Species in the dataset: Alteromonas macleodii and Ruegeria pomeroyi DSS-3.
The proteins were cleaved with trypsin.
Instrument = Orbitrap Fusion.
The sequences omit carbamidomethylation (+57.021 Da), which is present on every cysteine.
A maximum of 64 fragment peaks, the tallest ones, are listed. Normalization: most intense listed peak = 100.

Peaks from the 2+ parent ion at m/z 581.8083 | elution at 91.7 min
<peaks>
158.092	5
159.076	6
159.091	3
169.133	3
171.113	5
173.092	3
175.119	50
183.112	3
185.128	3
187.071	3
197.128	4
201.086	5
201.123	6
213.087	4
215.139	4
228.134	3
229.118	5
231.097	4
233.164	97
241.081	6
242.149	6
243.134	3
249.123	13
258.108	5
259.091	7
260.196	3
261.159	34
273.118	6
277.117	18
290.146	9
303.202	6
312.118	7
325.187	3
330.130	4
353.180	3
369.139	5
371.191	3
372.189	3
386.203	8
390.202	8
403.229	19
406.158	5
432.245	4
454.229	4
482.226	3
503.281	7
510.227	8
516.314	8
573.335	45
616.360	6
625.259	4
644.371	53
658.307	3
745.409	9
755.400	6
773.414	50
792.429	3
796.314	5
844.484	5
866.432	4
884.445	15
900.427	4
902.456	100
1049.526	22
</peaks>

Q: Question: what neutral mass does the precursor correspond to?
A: 1161.602 Da, calculated as (m/z − 1.00728) × 2.

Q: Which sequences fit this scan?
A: LFEEAGILDR
Probability: 99%

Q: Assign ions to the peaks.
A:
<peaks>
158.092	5 y1-NH3
159.076	6 unknown
159.091	3 unknown
169.133	3 unknown
171.113	5 int GI
173.092	3 int EA-CO
175.119	50 y1
183.112	3 unknown
185.128	3 unknown
187.071	3 unknown
197.128	4 unknown
201.086	5 int EA
201.123	6 int LD-CO
213.087	4 unknown
215.139	4 unknown
228.134	3 unknown
229.118	5 int LD
231.097	4 int EE-CO
233.164	97 a2
241.081	6 int EE-H2O
242.149	6 int AGI
243.134	3 unknown
249.123	13 int FE-CO
258.108	5 int EAG
259.091	7 int EE
260.196	3 unknown
261.159	34 b2
273.118	6 y2-NH3
277.117	18 int FE
290.146	9 y2
303.202	6 unknown
312.118	7 int EEA-H2O
325.187	3 unknown
330.130	4 int EEA
353.180	3 unknown
369.139	5 unknown
371.191	3 int EAGI
372.189	3 b3-H2O
386.203	8 y3-NH3
390.202	8 b3
403.229	19 y3
406.158	5 int FEE
432.245	4 unknown
454.229	4 unknown
482.226	3 unknown
503.281	7 unknown
510.227	8 unknown
516.314	8 y4
573.335	45 y5
616.360	6 unknown
625.259	4 unknown
644.371	53 y6
658.307	3 unknown
745.409	9 unknown
755.400	6 y7-H2O
773.414	50 y7
792.429	3 unknown
796.314	5 unknown
844.484	5 unknown
866.432	4 unknown
884.445	15 y8-H2O
900.427	4 unknown
902.456	100 y8
1049.526	22 y9
</peaks>

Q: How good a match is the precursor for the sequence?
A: The calculated m/z comes out at 581.8088, for an error of -0.8 ppm.

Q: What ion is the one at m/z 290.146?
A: Identity of m/z 290.146: y2 - the last 2 residues (DR), charge 1+.